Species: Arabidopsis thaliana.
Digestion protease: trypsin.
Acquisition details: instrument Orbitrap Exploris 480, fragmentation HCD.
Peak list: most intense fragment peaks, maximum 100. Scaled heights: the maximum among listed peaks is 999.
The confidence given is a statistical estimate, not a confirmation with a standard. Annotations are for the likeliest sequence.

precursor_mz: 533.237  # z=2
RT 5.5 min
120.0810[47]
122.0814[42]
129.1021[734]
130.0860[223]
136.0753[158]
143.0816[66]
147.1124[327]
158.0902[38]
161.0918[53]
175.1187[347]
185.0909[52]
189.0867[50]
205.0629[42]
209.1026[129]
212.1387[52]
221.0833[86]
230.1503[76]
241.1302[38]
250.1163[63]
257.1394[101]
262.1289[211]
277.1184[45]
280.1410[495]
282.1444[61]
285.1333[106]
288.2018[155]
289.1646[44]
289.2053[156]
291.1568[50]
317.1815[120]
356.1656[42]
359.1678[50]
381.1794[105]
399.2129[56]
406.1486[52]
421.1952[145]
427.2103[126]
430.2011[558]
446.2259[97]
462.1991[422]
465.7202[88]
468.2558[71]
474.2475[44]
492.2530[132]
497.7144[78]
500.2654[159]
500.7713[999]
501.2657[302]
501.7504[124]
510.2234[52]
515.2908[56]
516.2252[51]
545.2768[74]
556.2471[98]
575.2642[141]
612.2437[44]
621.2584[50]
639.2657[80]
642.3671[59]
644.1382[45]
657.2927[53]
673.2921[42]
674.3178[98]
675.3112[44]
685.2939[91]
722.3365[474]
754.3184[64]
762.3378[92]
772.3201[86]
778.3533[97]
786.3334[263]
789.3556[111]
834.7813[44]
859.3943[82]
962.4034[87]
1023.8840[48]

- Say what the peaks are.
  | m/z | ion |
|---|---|
| 147.1124 | y1+ +K |
| 381.1794 | y3+ +SM(ox) |
| 510.2234 | y4+ +E |
| 639.2657 | y5+ +E |
| 786.3334 | y6+ +F |
| 462.1991 | y7++ +H |
| 497.7144 | y8++ +A |
| 143.0816 | b2+ +AA |
| 280.1410 | b3+ +H |
| 427.2103 | b4+ +F |
| 556.2471 | b5+ +E |
| 685.2939 | b6+ +E |
| 772.3201 | b7+ +S |
| 129.1021 | y1-H2O+ |
| 130.0860 | y1-NH3+ |
| 230.1503 | y2-CH4SO+ |
| 277.1184 | y2-NH3+ |
| 317.1815 | y3-CH4SO+ |
| 446.2259 | y4-CH4SO+ |
| 575.2642 | y5-CH4SO+ |
| 621.2584 | y5-H2O+ |
| 722.3365 | y6-CH4SO+ |
| 859.3943 | y7-CH4SO+ |
| 430.2011 | y7-CH4SO++ |
| 465.7202 | y8-CH4SO++ |
| 262.1289 | b3-H2O+ |
| 754.3184 | b7-H2O+ |
| 399.2129 | a4+ |
| 120.0810 | imm(F) |

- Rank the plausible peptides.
  AAHFEESM(ox)K
Est. probability: 0.99

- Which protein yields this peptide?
  Cell division control protein 48 homolog A (CDC48A, P54609), residues 737 to 745; number of other genes with the same peptide: 5.

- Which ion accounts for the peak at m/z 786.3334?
  m/z 786.3334 corresponds to y6+, i.e. the last 6 residues (FEESMK), charge 1+.

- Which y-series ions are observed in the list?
  y1, y3, y4, y5, y6, y7 and y8.

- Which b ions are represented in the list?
  b2, b3, b4, b5, b6 and b7.